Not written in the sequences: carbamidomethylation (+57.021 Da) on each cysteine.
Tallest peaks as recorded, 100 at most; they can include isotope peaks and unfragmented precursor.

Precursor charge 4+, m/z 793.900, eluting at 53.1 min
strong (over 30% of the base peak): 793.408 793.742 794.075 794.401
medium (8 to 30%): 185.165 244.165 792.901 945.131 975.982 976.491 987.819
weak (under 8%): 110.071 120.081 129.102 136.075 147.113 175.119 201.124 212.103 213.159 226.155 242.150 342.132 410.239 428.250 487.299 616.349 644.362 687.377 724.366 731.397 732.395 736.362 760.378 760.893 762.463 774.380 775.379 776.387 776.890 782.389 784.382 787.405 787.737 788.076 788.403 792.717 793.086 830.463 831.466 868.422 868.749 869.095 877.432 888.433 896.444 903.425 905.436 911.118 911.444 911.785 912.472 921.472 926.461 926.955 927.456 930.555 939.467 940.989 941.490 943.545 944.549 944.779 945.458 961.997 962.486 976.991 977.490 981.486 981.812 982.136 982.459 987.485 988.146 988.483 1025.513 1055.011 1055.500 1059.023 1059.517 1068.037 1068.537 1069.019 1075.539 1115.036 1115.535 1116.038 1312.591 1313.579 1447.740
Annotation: 185.165 [a2] | 987.819 [y26^3+ M+1] | 987.485 [y26^3+] | 944.779 [y25^3+] | 988.146 [y26^3+ M+2] | 1312.591 [y12] | 213.159 [b2] | 110.071 [imm H] | 120.081 [imm F] | 911.444 [y24^3+ M+1] | 868.422 [y23^3+] | 687.377 [y6] | 911.118 [y24^3+] | 868.749 [y23^3+ M+1] | 921.472 [y8] | 616.349 [y5] | 175.119 [y1] | 911.785 [y24^3+ M+2] | 487.299 [y4] | 988.483 [y26^3+ M+3]
Suggested sequence: VLQTQLDTLRQGQEHIGSSCSFAEQALR
Est. probability: 99%
Modifications: only the fixed ones
Bonds covered: 10 of 27
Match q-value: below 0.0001
From protein: Tripartite motif-containing protein 3 (Trim3, Q9R1R2)
Measured neutral mass: 3171.571 Da
Residues whose order the peaks leave open: V1-L2, L6-I16, G17-C20, S21-F22, Q25-L27

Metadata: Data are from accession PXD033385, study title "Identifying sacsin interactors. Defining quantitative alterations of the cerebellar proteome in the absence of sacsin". The study's record names Homo sapiens and Mus musculus. Protease for the digest: trypsin. Dissociation method: HCD.